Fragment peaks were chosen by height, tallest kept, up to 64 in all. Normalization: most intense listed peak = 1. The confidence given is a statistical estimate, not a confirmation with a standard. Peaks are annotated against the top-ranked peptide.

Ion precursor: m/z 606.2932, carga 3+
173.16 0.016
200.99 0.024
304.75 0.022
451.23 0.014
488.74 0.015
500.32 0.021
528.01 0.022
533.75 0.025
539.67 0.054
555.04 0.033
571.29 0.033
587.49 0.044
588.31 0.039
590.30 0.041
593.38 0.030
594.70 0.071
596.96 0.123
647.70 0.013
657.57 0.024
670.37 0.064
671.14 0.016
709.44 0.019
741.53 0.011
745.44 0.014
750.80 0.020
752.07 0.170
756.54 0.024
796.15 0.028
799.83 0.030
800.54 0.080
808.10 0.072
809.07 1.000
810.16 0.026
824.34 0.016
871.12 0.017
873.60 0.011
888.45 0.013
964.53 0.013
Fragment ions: 304.75 y5²⁺ | 670.37 y11²⁺ | 752.07 y12²⁺ +Y | 809.07 y13²⁺ +N | 539.67 y13³⁺ | 200.99 b2 +SL | 555.04 b9²⁺ | 799.83 y13-H2O²⁺
Best hit: SLNYC[+57.0215]GHIYTPISC[+57.0215]K[+4.0251] (90%)
PTMs: carbamidomethylation on C5, carbamidomethylation on C14 and a SILAC label on K15 | Calculated mass: 1815.8586 Da | Explained intensity: 60% | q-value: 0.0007 | Species: Homo sapiens | Neutral mass: 1815.858 Da | Residues the ladder does not order: S1-L2, C5-Y9, P11-K15

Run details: organism=Homo sapiens. Sample details: strain: Flp-In T-REx 293; material: cells; time: 3 h induction. Peptides were produced with trypsin as the protease. Measured on LTQ Orbitrap Elite. Low-resolution MS/MS; allow 0.5 m/z on fragment masses.